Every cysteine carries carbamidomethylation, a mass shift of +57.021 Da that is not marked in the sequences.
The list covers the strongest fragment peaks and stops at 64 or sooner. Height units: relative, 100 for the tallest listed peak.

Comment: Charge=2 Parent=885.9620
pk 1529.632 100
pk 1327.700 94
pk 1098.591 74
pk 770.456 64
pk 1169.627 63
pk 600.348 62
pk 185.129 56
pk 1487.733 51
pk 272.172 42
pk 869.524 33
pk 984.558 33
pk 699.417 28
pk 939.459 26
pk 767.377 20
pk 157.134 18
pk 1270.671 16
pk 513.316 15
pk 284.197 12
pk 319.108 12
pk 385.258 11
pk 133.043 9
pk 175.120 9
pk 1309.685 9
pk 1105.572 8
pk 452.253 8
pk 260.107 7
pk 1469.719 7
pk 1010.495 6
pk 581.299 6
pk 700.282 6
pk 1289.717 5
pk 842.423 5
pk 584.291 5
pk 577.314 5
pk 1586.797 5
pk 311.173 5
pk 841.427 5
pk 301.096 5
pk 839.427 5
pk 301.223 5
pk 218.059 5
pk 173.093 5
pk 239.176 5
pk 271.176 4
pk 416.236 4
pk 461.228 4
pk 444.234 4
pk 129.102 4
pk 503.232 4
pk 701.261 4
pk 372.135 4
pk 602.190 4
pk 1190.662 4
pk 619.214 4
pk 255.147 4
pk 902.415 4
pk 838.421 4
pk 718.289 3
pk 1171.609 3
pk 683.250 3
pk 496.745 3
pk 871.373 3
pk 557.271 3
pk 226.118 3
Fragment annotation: y1 +R = 175.120; y2 +P = 272.172; y3 +I = 385.258; y5 +GA = 513.316; y6 +S = 600.348; y7 +V = 699.417; y8 +A = 770.456; y9 +V = 869.524; y10 +D = 984.558; y11 +N = 1098.591; y12 +A = 1169.627; y13 +T = 1270.671; y14 +G = 1327.700; y15 +C = 1487.733; y16 +V = 1586.797; b2 +LA = 185.129; b3 +V = 284.197; b9 = 902.415; y2-17 = 255.147; y14-18 = 1309.685; y15-18 = 1469.719; b6-18 = 584.291; a2 = 157.134; internal TA = 173.093; internal CG = 218.059; internal VC = 260.107; internal CGT-18 = 301.096; internal CGT = 319.108; immonium C(cam) = 133.043
Ranked matches:
1) LAVCGTANDVAVSGAIPR, probability 0.99
Mods: only the fixed ones | Molecular formula: C74H127N23O25S | Calculated mass: 1769.9094 Da | Precursor mass error: +0.0 ppm | Share of listed intensity explained: 72% | Cleavages seen: 15 of 17 | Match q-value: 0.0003 | Measured neutral mass: 1769.909 Da | Order taken from the database: L1-A2, G14-A15

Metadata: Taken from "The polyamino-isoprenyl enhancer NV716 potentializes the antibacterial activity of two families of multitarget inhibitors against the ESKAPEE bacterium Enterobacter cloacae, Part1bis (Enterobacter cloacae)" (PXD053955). Source species: Enterobacter cloacae. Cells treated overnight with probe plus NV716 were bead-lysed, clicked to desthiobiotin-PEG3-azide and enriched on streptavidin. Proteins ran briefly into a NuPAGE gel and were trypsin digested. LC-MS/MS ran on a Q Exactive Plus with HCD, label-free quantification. Sample conditions: strain: ATCC 23355; material: cell lysate; extract: streptavidin enrichment of click-labelled proteins. The protease here was trypsin. Recorded on Q Exactive Plus. Fragment m/z values are singly charged equivalents where a charge could be assigned, and as recorded otherwise.